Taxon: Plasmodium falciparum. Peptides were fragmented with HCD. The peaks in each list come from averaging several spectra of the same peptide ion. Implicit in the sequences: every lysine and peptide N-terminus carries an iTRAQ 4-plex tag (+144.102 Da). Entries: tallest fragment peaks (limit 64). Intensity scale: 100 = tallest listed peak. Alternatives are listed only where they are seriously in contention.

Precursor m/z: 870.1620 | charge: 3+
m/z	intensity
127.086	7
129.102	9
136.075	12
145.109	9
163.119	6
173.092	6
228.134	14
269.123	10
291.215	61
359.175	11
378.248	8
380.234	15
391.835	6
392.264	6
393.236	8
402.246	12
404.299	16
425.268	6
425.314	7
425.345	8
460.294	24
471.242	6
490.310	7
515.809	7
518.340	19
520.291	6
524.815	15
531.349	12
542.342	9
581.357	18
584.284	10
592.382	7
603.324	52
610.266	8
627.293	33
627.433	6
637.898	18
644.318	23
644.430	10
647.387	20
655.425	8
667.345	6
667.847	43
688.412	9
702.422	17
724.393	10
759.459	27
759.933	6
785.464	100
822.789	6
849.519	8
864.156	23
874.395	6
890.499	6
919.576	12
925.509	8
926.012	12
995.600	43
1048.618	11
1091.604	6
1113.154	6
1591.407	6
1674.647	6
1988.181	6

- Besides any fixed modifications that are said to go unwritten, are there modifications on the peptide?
  Modifications to report: none.

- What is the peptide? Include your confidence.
  NKIDMSLDELIEKENIK
Probability correct: 0.99

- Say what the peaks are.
  145.109 intact tag | 228.134 internal NI | 291.215 y1+ | 380.234 b4++ | 402.246 internal EK | 404.299 y2+ | 460.294 y5++ | 471.242 internal LDEL | 515.809 y6-H2O++ | 518.340 y3+ | 524.815 y6++ | 531.349 b2+ | 581.357 y7++ | 603.324 b8++ | 637.898 y8++ | 644.430 b3+ | 647.387 y4+ | 667.847 b9++ | 702.422 y9++ | 724.393 b10++ | 759.459 b4+ | 759.933 y10++ | 864.156 parent-H2O+++ | 890.499 b5+ | 919.576 y5+ | 925.509 y13++ | 926.012 y13++ isotope | 1048.618 y6+

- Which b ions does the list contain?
  b2, b3, b4, b5, b8, b9 and b10.